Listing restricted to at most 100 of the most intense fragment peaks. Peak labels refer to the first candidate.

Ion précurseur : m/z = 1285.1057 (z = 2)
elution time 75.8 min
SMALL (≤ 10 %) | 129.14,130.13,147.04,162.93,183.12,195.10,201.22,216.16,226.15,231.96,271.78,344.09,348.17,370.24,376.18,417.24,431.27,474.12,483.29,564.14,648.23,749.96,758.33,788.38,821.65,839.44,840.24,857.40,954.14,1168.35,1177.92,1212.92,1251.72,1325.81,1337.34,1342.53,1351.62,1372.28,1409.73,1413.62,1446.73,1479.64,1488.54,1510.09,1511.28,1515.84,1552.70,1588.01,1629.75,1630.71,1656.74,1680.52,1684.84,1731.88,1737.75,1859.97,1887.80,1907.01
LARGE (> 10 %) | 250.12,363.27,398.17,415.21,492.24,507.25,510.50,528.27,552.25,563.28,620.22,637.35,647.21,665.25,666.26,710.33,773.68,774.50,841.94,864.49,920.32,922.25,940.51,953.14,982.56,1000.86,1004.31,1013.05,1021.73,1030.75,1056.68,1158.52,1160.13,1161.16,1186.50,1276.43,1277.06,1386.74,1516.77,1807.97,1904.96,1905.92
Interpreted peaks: 147.04 = y1 | 250.12 = y2 | 363.27 = y3 | 492.24 = y4 | 563.28 = y5 | 710.33 = y6 | 839.44 = y7 | 940.51 = y8 | 1807.97 = y16 | 1904.96 = y17 | 953.14 = y17 2+ | 1021.73 = y18 2+ | 216.16 = b3 | 344.09 = b4 | 415.21 = b5 | 528.27 = b6 | 665.25 = b7 | 982.56 = b10 | 1186.50 = b12 | 1386.74 = b14 | 1515.84 = b15 | 758.33 = b15 2+ | 1629.75 = b16 | 1859.97 = b18 | 129.14 = y1-H2O | 1887.80 = y17-NH3 | 398.17 = b5-NH3 | 647.21 = b7-H2O | 637.35 = a7 | 1158.52 = a12 | 1276.43 = parent-H2O 2+ | 1277.06 = parent-NH3 2+ | 564.14 = y5 M+1 | 666.26 = b7 M+1 | 1630.71 = b16 M+1 | 1905.92 = y17 M+1
Candidate: SGAQAIHPGYGFLSENTEFAELCK
How sure: firm
Precursor error: +0.5 ppm
Share of listed intensity explained: 58%
Bonds covered: 18 of 23

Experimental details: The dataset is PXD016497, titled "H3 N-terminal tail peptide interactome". The sample analysed here came from Xenopus laevis. Recorded for this sample: material: egg extract; extract: biotinylated H3.3 N-terminal tail peptide pull-down, streptavidin beads. Digest: trypsin. The instrument in this experiment was Orbitrap Fusion; ions were fragmented by HCD. MS2 resolution: low (0.5 m/z tolerance).